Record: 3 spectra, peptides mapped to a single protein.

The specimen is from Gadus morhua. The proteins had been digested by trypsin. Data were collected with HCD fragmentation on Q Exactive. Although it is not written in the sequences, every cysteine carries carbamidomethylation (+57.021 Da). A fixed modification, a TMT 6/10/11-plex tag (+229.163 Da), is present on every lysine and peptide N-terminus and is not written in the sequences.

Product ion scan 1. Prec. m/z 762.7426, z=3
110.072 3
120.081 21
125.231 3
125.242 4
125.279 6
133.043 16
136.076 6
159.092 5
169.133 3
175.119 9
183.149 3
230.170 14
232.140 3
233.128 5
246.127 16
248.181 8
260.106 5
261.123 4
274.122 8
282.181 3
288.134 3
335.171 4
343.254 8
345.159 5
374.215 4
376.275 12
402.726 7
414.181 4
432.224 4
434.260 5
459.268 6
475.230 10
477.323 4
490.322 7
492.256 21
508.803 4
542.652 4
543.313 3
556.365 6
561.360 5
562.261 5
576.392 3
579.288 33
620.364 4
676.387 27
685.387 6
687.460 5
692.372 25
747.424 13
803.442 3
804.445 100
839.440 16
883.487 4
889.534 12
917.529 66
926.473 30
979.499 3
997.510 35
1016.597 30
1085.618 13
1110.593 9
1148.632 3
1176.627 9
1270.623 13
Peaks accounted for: [(120.081, "immonium F"), (133.043, "immonium C(cam)"), (136.076, "immonium Y"), (175.119, "y1"), (230.170, "cleaved tag"), (232.140, "y2"), (233.128, "int(PY-CO)"), (246.127, "int(CI-CO)"), (260.106, "int(VC)"), (261.123, "int(PY)"), (274.122, "int(CI)"), (343.254, "b1"), (345.159, "int(CIA)"), (475.230, "y4-NH3"), (490.322, "b2"), (492.256, "y4"), (561.360, "b3"), (562.261, "y5-NH3"), (579.288, "y5"), (676.387, "b4"), (692.372, "y6"), (747.424, "b5"), (804.445, "b6"), (839.440, "y7"), (889.534, "a7"), (917.529, "b7"), (926.473, "y8"), (979.499, "y9-H2O"), (997.510, "y9"), (1016.597, "b8"), (1110.593, "y10"), (1148.632, "a9"), (1176.627, "b9"), (1270.623, "y11")]
Rank 1: LFADAGLVCIASFISPYGR
Posterior probability: 0.99
Next best: none found

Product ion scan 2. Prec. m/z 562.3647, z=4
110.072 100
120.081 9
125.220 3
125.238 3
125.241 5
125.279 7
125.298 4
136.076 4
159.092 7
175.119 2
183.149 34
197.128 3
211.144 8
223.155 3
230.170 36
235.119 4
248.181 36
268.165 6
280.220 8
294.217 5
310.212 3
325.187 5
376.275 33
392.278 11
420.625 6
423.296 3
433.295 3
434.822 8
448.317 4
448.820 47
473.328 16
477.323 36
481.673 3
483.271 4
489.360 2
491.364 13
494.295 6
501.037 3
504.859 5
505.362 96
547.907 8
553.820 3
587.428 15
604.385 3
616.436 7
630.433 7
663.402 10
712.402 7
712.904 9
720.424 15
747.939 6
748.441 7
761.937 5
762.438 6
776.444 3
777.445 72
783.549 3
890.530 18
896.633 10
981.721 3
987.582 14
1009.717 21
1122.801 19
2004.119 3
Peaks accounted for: [(110.072, "immonium H"), (159.092, "immonium W"), (183.149, "int(PL-CO)"), (197.128, "int(PV)"), (211.144, "int(PL)"), (230.170, "cleaved tag"), (235.119, "int(HP)"), (268.165, "int(PLG)"), (294.217, "b1²⁺"), (310.212, "int(PVL)"), (325.187, "int(PLGG)"), (376.275, "y1"), (392.278, "b3²⁺"), (420.625, "b7³⁺"), (423.296, "int(PVLL)"), (448.820, "b4²⁺"), (477.323, "y2"), (494.295, "y7²⁺"), (505.362, "b5²⁺"), (553.820, "y8-H2O²⁺"), (587.428, "b1"), (630.433, "b7²⁺"), (663.402, "y3"), (720.424, "y4"), (777.445, "y5"), (783.549, "b3"), (890.530, "y6"), (896.633, "b4"), (981.721, "a5"), (987.582, "y7"), (1009.717, "b5"), (1122.801, "b6")]
Rank 1: KPVLLLHPLGGWTK
Posterior probability: 0.99
Next best: none found

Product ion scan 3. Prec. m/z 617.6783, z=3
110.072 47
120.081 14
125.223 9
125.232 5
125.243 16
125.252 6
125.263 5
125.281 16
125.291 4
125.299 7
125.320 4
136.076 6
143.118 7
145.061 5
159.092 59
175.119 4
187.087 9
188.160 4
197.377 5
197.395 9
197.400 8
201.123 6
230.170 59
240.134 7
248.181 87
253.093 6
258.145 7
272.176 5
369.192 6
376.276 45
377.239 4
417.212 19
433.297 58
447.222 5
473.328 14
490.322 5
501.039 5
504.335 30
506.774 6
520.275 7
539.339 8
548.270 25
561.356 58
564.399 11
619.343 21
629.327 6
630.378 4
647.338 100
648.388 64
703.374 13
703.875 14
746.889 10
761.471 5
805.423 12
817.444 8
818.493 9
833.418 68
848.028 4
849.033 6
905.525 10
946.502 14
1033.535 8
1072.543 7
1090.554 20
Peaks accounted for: [(145.061, "int(SG)"), (159.092, "immonium W"), (201.123, "int(TV)"), (230.170, "cleaved tag"), (240.134, "int(LSG-H2O)"), (258.145, "int(LSG)"), (376.276, "y1"), (433.297, "y2"), (447.222, "b2"), (504.335, "y3"), (520.275, "a3"), (548.270, "b3"), (561.356, "y4"), (619.343, "a4"), (629.327, "b4-H2O"), (630.378, "y5-H2O"), (647.338, "b4"), (648.388, "y5"), (761.471, "y6"), (805.423, "a5"), (818.493, "y7"), (833.418, "b5"), (905.525, "y8"), (946.502, "b6"), (1033.535, "b7"), (1072.543, "b8-H2O"), (1090.554, "b8")]
Rank 1: GCTVWLSGLSGAGK
Posterior probability: 0.99
Next best: none found

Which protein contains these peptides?
3'-phosphoadenosine 5'-phosphosulfate synthase 1 (PAPSS1, A0A8C5C0W0).

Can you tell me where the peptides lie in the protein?
GCTVWLSGLSGAGK (47-60), LFADAGLVCIASFISPYGR (114-132), KPVLLLHPLGGWTK (441-454).

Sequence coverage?
They cover 7% of the protein, 47 of its 631 residues.